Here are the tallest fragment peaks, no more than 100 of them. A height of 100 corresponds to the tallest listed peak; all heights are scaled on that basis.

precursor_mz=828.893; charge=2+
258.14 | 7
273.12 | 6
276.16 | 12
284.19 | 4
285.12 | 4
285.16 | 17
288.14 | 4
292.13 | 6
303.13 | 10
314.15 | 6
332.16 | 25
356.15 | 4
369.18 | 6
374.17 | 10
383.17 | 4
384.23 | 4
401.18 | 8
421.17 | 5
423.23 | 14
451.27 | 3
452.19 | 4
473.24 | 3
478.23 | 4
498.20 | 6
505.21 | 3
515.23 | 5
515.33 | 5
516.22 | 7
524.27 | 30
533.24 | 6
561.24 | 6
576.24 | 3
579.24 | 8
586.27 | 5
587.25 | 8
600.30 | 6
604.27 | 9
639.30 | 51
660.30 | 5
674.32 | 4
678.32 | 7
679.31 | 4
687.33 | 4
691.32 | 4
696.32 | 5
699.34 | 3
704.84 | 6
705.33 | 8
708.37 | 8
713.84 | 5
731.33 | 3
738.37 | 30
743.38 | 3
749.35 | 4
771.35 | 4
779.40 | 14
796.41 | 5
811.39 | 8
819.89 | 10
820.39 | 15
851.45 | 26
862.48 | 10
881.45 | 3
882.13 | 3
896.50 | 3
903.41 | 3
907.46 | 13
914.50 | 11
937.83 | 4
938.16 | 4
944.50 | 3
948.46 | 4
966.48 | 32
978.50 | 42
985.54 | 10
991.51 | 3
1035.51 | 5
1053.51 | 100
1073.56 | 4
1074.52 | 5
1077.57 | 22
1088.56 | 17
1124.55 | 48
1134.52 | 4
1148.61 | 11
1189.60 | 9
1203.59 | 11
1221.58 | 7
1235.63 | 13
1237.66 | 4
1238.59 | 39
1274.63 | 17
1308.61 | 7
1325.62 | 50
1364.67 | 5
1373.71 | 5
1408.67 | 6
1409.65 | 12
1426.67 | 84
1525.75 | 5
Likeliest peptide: MVTSNASDLVDTFEK [99%]
Modifications: none
Molecular formula: C70H113N17O27S
Intensity explained: 62%
Bond coverage: 13 of 14
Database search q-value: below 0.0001
Observed mass: 1655.771 Da
Order taken from the database: E14-K15
Annotation: 276.16 -> y2, 423.23 -> y3, 524.27 -> y4, 639.30 -> y5, 738.37 -> y6, 851.45 -> y7, 966.48 -> y8, 1053.51 -> y9, 1124.55 -> y10, 1238.59 -> y11, 1325.62 -> y12, 1426.67 -> y13, 713.84 -> y13++, 1525.75 -> y14, 332.16 -> b3, 533.24 -> b5, 604.27 -> b6, 258.14 -> y2-H2O, 1308.61 -> y12-NH3, 1408.67 -> y13-H2O, 1409.65 -> y13-NH3, 704.84 -> y13-H2O++, 314.15 -> b3-H2O, 401.18 -> b4-H2O, 515.23 -> b5-H2O, 516.22 -> b5-NH3, 586.27 -> b6-H2O, 587.25 -> b6-NH3, 819.89 -> precursor-H2O++, 273.12 -> int SNA, 285.12 -> int TSN-H2O, 303.13 -> int TSN, 374.17 -> int TSNA, 705.33 -> y13-H2O++ M+1, 820.39 -> precursor-H2O++ M+1

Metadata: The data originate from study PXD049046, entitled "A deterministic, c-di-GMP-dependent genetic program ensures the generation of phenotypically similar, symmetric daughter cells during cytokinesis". The sample was prepared from Myxococcus xanthus. Experimental condition: material: cells; treatment: biotin 100 µM and cephalexin 35 µg/ml; time: 4 h; medium: 1% CTT liquid medium; extract: streptavidin enrichment of biotinylated proteins, on-bead tryptic digest. Proteins were cut into peptides with trypsin. Spectra were acquired by HCD fragmentation; the instrument was Orbitrap Exploris 480.